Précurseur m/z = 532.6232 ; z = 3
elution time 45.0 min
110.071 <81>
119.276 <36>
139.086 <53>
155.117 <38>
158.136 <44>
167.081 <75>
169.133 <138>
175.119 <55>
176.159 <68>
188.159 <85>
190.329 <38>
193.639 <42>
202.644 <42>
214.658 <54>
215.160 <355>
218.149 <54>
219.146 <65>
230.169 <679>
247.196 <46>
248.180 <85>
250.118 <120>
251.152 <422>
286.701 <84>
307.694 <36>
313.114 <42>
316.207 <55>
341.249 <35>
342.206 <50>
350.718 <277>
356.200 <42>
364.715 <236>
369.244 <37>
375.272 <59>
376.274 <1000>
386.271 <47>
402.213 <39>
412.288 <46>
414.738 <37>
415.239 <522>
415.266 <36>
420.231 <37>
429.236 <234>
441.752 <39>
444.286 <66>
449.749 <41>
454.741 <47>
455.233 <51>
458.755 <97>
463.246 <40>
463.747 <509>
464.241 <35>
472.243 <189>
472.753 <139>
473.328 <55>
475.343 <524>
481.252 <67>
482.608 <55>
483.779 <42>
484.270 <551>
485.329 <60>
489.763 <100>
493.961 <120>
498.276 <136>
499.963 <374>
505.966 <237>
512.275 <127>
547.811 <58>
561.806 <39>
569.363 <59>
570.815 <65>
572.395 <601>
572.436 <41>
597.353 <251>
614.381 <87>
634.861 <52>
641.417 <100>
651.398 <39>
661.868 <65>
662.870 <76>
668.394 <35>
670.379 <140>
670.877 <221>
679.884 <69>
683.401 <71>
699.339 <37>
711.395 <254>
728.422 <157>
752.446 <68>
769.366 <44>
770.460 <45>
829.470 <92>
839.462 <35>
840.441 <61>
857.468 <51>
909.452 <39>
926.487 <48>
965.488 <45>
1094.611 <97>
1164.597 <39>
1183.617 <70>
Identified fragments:
376.274 y1
475.343 y2
572.395 y3
286.701 y3++
386.271 b1
193.639 b1++
251.152 b2++
614.381 b3
307.694 b3++
728.422 b4
364.715 b4++
857.468 b5
429.236 b5++
641.417 y4-H3PO4
770.460 y5-H3PO4
484.270 b2-NH3
597.353 b3-NH3
711.395 b4-NH3
356.200 b4-NH3++
839.462 b5-H2O
840.441 b5-NH3
420.231 b5-H2O++
926.487 b6-H3PO4
463.747 b6-H3PO4++
512.275 b7-H3PO4++
561.806 b8-H3PO4++
829.470 a5
499.963 precursor-H3PO4+++
230.169 tag ion
Suggested sequence: [TMT6plex]-RDLNES[Phospho]PVK[TMT6plex]
How sure: 0.99
Next best: none
Molecular formula: C60[13C]8H117N16[15N]2O23P
Calculated mass: 1594.8486 Da
Precursor mass error: -0.5 ppm
Matched intensity: 54%
Backbone bonds with an ion: 8 of 8
From protein: BRCA1-A complex subunit RAP80 (UIMC1, Q96RL1)
Organism: Homo sapiens
Neutral mass: 1594.848 Da
Order not fixed by the main ion series: none

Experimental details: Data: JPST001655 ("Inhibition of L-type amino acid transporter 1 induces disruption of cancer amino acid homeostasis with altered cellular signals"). Species of origin: Homo sapiens. Sample details: material: biliary tract cancer cells; strain: KKU-055; time: 30 min; extract: Fe(III)-IMAC phosphopeptide enrichment. Cleaved with trypsin. Mass spectrometer: Q Exactive.